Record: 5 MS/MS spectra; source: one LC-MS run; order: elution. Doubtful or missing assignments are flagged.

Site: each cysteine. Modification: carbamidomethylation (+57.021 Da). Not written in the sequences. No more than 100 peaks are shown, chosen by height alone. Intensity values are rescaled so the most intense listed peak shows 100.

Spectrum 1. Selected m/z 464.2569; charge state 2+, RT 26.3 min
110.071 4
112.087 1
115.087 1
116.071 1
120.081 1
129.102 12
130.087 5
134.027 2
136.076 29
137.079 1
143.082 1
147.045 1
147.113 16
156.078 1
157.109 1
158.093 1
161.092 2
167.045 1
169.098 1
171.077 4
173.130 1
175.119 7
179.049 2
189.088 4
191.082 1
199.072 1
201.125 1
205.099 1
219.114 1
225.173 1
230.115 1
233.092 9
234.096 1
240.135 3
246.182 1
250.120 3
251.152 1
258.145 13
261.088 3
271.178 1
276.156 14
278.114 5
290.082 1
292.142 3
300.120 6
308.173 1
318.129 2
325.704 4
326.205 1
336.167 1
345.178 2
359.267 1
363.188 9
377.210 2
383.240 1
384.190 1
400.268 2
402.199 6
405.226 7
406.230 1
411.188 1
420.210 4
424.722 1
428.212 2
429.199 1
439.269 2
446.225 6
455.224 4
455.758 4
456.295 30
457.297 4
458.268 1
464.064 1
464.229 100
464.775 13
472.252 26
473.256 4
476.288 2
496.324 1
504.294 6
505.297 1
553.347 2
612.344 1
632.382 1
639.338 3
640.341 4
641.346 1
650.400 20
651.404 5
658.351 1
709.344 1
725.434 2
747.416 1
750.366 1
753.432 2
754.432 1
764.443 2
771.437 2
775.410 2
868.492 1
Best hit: YNPGHLVK [0.98]
Calculated monoisotopic mass: 926.4974 Da; Organism: Danio rerio
Assignments: y1 at 147.113; y2 at 246.182; y3 at 359.267; y4 at 496.324; y5 at 553.347; y6 at 650.400; y6++ at 325.704; y7 at 764.443; b2 at 278.114; y1-H2O at 129.102; y1-NH3 at 130.087; y7-NH3 at 747.416; b2-NH3 at 261.088; a2 at 250.120; int. PGH at 292.142; int. GHL at 308.173; int. PGHL at 405.226; int. PGHLV at 504.294; Imm-H at 110.071; Imm-Y at 136.076; Imm-Y iso1 at 137.079; y6++ iso1 at 326.205; int. PGHL iso1 at 406.230; int. PGHLV iso1 at 505.297; y6 iso1 at 651.404
Likely co-fragmented peptide: RLSDPAIR, 2+, precursor 464.27. Ions: y1 at 175.119; y4 at 456.295; b4 at 472.252; b6 at 640.341; y6 at 658.351; y7 at 771.437

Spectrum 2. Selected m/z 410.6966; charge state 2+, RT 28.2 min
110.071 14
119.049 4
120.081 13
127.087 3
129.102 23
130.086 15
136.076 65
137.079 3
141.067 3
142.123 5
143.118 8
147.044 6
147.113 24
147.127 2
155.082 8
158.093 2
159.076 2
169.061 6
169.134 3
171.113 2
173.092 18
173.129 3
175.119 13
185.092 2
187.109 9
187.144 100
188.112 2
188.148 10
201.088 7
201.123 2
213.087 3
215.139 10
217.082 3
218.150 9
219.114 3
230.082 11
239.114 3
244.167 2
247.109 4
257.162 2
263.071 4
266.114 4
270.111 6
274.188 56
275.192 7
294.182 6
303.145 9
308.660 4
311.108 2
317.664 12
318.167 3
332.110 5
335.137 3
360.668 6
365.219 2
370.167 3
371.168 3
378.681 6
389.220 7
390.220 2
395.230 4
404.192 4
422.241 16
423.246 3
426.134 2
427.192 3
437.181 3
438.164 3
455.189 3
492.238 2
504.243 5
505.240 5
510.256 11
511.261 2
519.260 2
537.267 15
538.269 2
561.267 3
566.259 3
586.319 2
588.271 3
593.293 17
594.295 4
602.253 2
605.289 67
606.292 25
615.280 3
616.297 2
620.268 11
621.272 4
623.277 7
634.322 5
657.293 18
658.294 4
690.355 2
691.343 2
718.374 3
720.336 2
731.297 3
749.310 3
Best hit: EGPDGFAK [0.99]
Calculated monoisotopic mass: 819.3763 Da; Organism: Danio rerio
Assignments: y1 at 147.113; y2 at 218.150; y3 at 365.219; y4 at 422.241; y5 at 537.267; y6 at 634.322; y6++ at 317.664; y7 at 691.343; y1-H2O at 129.102; y1-NH3 at 130.086; y2-NH3 at 201.123; y5-H2O at 519.260; y6-H2O++ at 308.660; b2-H2O at 169.061; b3-H2O at 266.114; b5-H2O at 438.164; a2 at 159.076; Imm-F at 120.081; y6++ iso1 at 318.167; y4 iso1 at 423.246; y5 iso1 at 538.269

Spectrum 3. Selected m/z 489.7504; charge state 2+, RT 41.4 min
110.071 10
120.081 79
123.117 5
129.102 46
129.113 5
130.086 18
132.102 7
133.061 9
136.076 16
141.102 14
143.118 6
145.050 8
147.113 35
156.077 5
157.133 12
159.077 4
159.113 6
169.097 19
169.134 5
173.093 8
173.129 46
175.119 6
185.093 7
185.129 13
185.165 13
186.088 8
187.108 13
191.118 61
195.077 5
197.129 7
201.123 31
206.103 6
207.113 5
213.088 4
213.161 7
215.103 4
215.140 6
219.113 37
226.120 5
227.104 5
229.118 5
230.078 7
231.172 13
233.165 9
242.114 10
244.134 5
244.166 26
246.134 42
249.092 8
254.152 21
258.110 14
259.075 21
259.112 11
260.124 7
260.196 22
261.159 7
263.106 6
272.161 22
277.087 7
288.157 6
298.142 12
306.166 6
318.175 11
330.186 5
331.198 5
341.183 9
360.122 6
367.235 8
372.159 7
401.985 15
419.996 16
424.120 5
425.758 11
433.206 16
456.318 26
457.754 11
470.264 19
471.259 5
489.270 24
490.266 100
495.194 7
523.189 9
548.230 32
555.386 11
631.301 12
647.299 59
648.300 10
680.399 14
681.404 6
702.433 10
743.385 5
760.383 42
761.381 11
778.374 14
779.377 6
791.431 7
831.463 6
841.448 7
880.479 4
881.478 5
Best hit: AFIVDDGNK [0.98]
Calculated monoisotopic mass: 977.4818 Da; Organism: Danio rerio
Assignments: y1 at 147.113; y2 at 261.159; y3 at 318.175; y4 at 433.206; y5 at 548.230; y6 at 647.299; y7 at 760.383; b2 at 219.113; y1-H2O at 129.102; y1-NH3 at 130.086; a2 at 191.118; Imm-F at 120.081; y6 iso1 at 648.300; y7 iso1 at 761.381

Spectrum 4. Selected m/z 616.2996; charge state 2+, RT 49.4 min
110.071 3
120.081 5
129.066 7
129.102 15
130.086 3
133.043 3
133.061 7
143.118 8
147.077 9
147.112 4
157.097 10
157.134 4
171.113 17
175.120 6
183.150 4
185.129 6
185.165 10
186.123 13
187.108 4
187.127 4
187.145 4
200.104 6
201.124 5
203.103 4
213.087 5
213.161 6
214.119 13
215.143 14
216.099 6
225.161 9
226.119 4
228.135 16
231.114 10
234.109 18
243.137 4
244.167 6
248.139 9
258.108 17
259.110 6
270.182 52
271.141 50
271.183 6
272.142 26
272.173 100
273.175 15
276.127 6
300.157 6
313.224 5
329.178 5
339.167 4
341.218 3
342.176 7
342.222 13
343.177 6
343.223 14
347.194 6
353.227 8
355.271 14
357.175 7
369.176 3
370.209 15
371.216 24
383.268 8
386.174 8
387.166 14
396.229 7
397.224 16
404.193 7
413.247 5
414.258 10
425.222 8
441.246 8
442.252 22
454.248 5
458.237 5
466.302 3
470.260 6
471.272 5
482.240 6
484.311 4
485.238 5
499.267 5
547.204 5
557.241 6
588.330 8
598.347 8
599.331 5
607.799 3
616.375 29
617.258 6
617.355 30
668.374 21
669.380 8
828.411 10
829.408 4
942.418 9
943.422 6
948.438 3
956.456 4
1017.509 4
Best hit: QFQCPIADPR [0.85]
Calculated monoisotopic mass: 1230.5815 Da; Organism: Danio rerio
Assignments: y1 at 175.120; y2 at 272.173; y4 at 458.237; y6 at 668.374; y7 at 828.411; b3 at 404.193; b3-NH3 at 387.166; b4-NH3 at 547.204; b8-H2O at 942.418; a2 at 248.139; int. IAD at 300.157; Imm-F at 120.081; Imm-C(cam) at 133.043; y2 iso1 at 273.175; y6 iso1 at 669.380; y7 iso1 at 829.408; b8-H2O iso1 at 943.422

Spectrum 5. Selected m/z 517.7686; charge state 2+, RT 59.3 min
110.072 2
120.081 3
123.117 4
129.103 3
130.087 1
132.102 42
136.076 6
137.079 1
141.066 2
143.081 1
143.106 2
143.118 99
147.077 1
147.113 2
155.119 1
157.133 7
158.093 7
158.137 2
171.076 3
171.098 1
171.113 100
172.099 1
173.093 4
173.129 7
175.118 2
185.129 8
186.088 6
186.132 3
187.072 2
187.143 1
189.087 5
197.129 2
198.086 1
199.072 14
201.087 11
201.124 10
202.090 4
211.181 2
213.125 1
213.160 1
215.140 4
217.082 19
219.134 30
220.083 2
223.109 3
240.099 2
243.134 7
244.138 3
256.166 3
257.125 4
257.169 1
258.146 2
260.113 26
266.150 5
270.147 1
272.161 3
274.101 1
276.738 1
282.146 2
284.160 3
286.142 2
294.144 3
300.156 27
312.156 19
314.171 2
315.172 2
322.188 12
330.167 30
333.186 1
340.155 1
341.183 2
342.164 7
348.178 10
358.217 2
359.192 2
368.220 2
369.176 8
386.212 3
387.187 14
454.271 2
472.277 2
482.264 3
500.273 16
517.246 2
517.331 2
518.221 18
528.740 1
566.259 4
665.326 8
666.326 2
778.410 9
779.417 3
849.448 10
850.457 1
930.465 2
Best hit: NAALVEDFR [0.80]
Assignments: y1 at 175.118; y2 at 322.188; y4 at 566.259; y5 at 665.326; y6 at 778.410; y7 at 849.448; b2 at 186.088; b3 at 257.125; b3-NH3 at 240.099; a2 at 158.093; Imm-F at 120.081; y5 iso1 at 666.326; y6 iso1 at 779.417; y7 iso1 at 850.457

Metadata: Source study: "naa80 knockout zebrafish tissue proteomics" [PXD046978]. The sample was obtained from Danio rerio. Conditions of this sample: material: gut; genotype: wild type. Protein digestion was performed with trypsin. Recorded with HCD fragmentation (instrument: Orbitrap Exploris 480).